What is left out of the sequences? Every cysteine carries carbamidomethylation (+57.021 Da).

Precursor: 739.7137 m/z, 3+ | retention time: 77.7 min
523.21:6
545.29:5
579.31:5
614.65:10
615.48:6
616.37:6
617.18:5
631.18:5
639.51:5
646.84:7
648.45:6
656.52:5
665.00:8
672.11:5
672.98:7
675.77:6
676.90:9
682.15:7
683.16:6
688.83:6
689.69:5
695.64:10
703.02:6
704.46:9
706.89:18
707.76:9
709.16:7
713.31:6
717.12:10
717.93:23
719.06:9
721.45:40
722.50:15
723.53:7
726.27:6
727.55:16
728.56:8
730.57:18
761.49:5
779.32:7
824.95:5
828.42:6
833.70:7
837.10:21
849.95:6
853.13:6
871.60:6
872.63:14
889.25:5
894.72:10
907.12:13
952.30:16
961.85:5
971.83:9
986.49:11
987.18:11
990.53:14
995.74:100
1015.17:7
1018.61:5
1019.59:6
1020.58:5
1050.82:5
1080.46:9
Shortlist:
* VKSDDQVVDKLTQLQDEEK (prob. 99%)
PTMs: none
Precursor error: +0.9 ppm
Bond coverage: 10 of 18
Protein's organism: Staphylococcus aureus
Order not shown by the fragments: Q6-D9, K10-L11, T12-Q13, L14-D16, E18-K19
Peaks accounted for: y17 2+ (995.74) | y14 2+ (837.10) | y18 3+ (706.89) | y16 2+ (952.30) | y8 (990.53) | b16 2+ (907.12) | b9 (986.49) | y15 2+ (894.72) | b11 2+ (614.65) | b17 2+ (971.83) | b12 2+ or y11-H2O 2+ (665.00) | y6 (761.49) | b5 (545.29)

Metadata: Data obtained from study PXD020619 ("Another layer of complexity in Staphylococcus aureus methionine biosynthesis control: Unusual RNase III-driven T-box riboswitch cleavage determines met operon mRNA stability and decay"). The sample originates from Staphylococcus aureus subsp. aureus str. Newman. Proteins were subjected to digestion with trypsin. The technique used to fragment the peptides was CID. The fragment scans are low resolution (about ±0.5 m/z).